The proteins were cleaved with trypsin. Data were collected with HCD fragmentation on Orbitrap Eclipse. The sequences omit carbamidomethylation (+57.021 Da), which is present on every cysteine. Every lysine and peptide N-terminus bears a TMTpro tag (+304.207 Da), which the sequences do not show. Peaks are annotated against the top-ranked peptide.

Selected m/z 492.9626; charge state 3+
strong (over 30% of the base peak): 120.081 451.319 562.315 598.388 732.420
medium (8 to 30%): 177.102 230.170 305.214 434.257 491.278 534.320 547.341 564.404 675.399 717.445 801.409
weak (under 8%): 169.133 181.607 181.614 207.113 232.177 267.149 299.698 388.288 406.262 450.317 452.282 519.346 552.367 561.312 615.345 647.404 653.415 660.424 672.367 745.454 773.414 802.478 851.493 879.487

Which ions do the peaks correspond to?
y1 +K at 451.319, y2 +F at 598.388, y2^2+ at 299.698, y3 +F at 745.454, y4 +G at 802.478, b1 +E at 434.257, b2 +G at 491.278, b3 +A at 562.315, b4 +L at 675.399, b5 +G at 732.420, b6 +F at 879.487, a1 at 406.262, a3 at 534.320, a4 at 647.404, a6 at 851.493, imm(F) at 120.081, whole tag at 305.214

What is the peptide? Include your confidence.
EGALGFFK
Estimated confidence: almost certain

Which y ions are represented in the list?
y1, y2, y3 and y4.

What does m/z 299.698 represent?
The ion y2^2+ gives the peak at m/z 299.698; it corresponds to the last 2 residues (FK), charge 2+.